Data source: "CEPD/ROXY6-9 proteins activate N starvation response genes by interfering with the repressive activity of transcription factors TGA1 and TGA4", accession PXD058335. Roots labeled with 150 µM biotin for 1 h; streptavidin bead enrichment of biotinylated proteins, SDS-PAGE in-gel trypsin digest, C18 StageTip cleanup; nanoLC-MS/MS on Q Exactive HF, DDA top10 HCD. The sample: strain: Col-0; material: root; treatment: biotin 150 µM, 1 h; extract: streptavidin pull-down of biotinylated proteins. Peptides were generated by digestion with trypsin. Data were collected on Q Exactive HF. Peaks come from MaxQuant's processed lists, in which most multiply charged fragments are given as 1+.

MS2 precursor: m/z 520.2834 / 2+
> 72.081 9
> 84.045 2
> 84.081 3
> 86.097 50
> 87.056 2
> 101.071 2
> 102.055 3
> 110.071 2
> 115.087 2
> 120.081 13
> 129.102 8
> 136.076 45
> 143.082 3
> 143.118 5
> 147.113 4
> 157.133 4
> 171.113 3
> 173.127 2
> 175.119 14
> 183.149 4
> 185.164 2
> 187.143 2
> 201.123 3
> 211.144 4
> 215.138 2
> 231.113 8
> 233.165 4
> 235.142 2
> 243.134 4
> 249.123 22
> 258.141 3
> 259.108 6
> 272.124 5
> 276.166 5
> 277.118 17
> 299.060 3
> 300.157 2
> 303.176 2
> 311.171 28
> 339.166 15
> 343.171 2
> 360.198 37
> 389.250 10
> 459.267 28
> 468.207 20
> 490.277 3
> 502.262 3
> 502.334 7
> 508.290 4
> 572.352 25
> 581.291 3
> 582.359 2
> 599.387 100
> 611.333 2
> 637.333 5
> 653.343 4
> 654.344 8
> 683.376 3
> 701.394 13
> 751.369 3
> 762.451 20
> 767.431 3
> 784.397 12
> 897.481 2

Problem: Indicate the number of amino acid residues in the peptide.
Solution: Residues: 10.

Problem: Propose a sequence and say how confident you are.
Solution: (-17.03)-QGGLELVGQR
Reliability: 0.85
Other possibilities: EFYPLLTR with an M+1 precursor (0.05)
More than one sequence is compatible with the scan.

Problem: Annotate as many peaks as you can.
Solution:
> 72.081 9 immonium V
> 84.045 2 a1
> 84.081 3 ?
> 86.097 50 immonium L/I
> 87.056 2 ?
> 101.071 2 immonium Q
> 102.055 3 immonium E
> 110.071 2 ?
> 115.087 2 ?
> 120.081 13 ?
> 129.102 8 ?
> 136.076 45 ?
> 143.082 3 ?
> 143.118 5 ?
> 147.113 4 ?
> 157.133 4 ?
> 171.113 3 ?
> 173.127 2 ?
> 175.119 14 y1
> 183.149 4 ?
> 185.164 2 ?
> 187.143 2 ?
> 201.123 3 ?
> 211.144 4 ?
> 215.138 2 ?
> 231.113 8 ?
> 233.165 4 ?
> 235.142 2 ?
> 243.134 4 ?
> 249.123 22 ?
> 258.141 3 ?
> 259.108 6 ?
> 272.124 5 ?
> 276.166 5 ?
> 277.118 17 ?
> 299.060 3 ?
> 300.157 2 GLE internal
> 303.176 2 y2
> 311.171 28 a4
> 339.166 15 b4
> 343.171 2 y3-NH3
> 360.198 37 y3
> 389.250 10 ?
> 459.267 28 y4
> 468.207 20 b5
> 490.277 3 ?
> 502.262 3 ?
> 502.334 7 ?
> 508.290 4 ?
> 572.352 25 y5
> 581.291 3 b6
> 582.359 2 ?
> 599.387 100 ?
> 611.333 2 ?
> 637.333 5 ?
> 653.343 4 ?
> 654.344 8 ?
> 683.376 3 y6-H2O
> 701.394 13 y6
> 751.369 3 ?
> 762.451 20 ?
> 767.431 3 ?
> 784.397 12 ?
> 897.481 2 ?

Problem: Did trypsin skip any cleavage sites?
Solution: No site was missed.